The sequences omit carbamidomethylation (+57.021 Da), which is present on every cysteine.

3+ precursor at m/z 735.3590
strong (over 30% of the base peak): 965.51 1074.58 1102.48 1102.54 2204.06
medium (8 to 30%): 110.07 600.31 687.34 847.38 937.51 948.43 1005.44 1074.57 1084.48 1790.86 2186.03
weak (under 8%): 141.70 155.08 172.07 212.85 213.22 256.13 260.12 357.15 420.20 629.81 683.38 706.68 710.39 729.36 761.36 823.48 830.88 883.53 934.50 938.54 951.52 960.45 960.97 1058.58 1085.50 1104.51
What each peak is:
ion	m/z
H immonium	110.07
int. PG	155.08
b2	172.07
int. PGT	256.13
y3	260.12
int. PGGAH	420.20
y6	600.31
b6	683.38
y7	687.34
precursor-18^3	729.36
y17-17^2	830.88
y8	847.38
a10	937.51
y9	948.43
y19^2	960.45
b10	965.51
y10	1005.44
y11-18	1084.48
y11	1102.48
y18	1790.86
precursor	2204.06
Candidate: GNLELRPGGAHPGTCSPSRPGS
How sure: confident, 99%
Modified residues: only the fixed ones | Molecular formula: C90H146N32O31S | Monoisotopic mass: 2203.0552 Da | Share of listed intensity explained: 63% | Bond coverage: 12 of 21 | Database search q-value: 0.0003 | Order not fixed by the main ion series: G1-N2, L5-R6, P7-A10, P17-R19, P20-S22

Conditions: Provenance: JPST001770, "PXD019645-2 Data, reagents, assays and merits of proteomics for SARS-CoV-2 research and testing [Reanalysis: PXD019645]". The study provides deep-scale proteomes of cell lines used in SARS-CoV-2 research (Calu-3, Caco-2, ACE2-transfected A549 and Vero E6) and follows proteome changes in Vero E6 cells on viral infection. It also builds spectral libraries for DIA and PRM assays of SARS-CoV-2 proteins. Digestion was done with trypsin. Run on Orbitrap Fusion Lumos.